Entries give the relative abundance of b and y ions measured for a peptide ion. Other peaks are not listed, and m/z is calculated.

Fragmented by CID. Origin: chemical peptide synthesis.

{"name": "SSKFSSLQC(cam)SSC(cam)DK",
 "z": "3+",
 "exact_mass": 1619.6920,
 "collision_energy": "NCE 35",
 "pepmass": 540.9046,
 "mass": [175.071, 262.140, 298.621, 303.166, 369.195, 378.636, 422.170, 433.224, 442.665, 450.235, 499.208, 509.202, 513.240, 556.756, 586.240, 596.234, 600.272, 624.299, 659.774, 680.287, 723.821, 737.383, 756.265, 767.337, 865.441, 884.324],
 "i": [2, 4, 1, 13, 16, 29, 6, 100, 52, 3, 16, 28, 43, 8, 3, 51, 4, 13, 6, 4, 11, 47, 94, 2, 14, 19],
 "annotation": ["b(2)", "y(2)", "y(5)++", "b(3)", "b(7)++", "y(6)++", "y(3)", "b(8)++", "y(7)++", "b(4)", "y(8)++", "y(4)", "b(9)++", "b(10)++", "y(10)++", "y(5)", "b(11)++", "b(6)", "y(11)++", "b(12)++", "y(12)++", "b(7)", "y(6)", "y(13)++", "b(8)", "y(7)"]}

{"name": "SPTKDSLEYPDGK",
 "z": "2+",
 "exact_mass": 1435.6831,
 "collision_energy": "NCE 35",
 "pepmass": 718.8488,
 "mass": [204.134, 286.140, 319.161, 354.664, 414.235, 416.214, 429.714, 454.722, 511.245, 512.235, 529.262, 559.772, 576.283, 579.277, 616.294, 626.806, 645.796, 675.333, 708.320, 729.378, 821.404, 858.420, 908.436, 1021.484, 1023.463, 1118.536, 1151.558, 1233.563, 1252.606, 1290.585],
 "i": [10, 7, 17, 5, 25, 97, 3, 3, 17, 3, 22, 8, 33, 100, 17, 40, 12, 62, 30, 13, 18, 80, 55, 97, 92, 8, 32, 60, 12, 8],
 "annotation": ["y(2)", "b(3)", "y(3)", "y(6)++", "b(4)", "y(4)", "b(8)++", "y(8)++", "b(9)++", "y(9)++", "b(5)", "b(10)++", "y(10)++", "y(5)", "b(6)", "y(11)++", "b(12)++", "y(12)++", "y(6)", "b(7)", "y(7)", "b(8)", "y(8)", "b(9)", "y(9)", "b(10)", "y(10)", "b(11)", "y(11)", "b(12)"]}

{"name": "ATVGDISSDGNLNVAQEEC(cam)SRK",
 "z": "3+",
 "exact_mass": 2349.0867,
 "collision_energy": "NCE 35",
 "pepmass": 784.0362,
 "mass": [272.160, 444.209, 468.714, 504.232, 557.293, 610.788, 644.325, 667.330, 724.352, 752.862, 810.376, 846.384, 853.892, 897.408, 953.950, 1011.463, 1039.974, 1089.508],
 "i": [2, 3, 1, 2, 5, 1, 2, 1, 2, 13, 12, 2, 30, 100, 28, 19, 58, 15],
 "annotation": ["b(3)", "b(5)", "y(7)++", "y(8)++", "b(6)", "y(10)++", "b(7)", "y(11)++", "y(12)++", "y(13)++", "y(14)++", "b(9)", "y(15)++", "y(16)++", "y(17)++", "y(18)++", "y(19)++", "y(20)++"]}

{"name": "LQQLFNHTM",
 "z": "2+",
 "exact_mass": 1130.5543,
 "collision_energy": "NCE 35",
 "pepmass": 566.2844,
 "mass": [242.150, 251.106, 325.142, 370.208, 381.684, 388.165, 441.235, 445.713, 483.293, 491.759, 502.208, 509.742, 630.361, 649.276, 744.404, 762.360, 881.463, 890.419, 982.510, 1018.477],
 "i": [41, 5, 2, 24, 1, 9, 2, 5, 38, 30, 29, 13, 13, 47, 8, 41, 8, 100, 6, 2],
 "annotation": ["b(2)", "y(2)", "y(5)++", "b(3)", "y(6)++", "y(3)", "b(7)++", "y(7)++", "b(4)", "b(8)++", "y(4)", "y(8)++", "b(5)", "y(5)", "b(6)", "y(6)", "b(7)", "y(7)", "b(8)", "y(8)"]}